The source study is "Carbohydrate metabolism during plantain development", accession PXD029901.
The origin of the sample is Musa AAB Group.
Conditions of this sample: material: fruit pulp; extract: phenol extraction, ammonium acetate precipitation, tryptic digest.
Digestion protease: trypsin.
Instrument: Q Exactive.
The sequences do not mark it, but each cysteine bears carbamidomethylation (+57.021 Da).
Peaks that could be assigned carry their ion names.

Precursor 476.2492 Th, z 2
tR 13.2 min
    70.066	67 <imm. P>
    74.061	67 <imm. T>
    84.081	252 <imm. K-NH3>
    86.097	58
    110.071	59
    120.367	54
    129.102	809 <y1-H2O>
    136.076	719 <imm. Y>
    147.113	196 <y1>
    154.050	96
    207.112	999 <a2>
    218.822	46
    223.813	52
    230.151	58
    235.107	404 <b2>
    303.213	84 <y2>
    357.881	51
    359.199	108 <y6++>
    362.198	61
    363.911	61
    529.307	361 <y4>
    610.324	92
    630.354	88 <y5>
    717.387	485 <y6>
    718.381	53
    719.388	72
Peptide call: AYSTPERK
Estimated confidence: almost certain, 99%
Theoretical neutral mass: 950.4821 Da | Precursor mass error: +1.8 ppm | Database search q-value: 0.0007 | Residues the ladder does not order: A1-Y2, P5-E6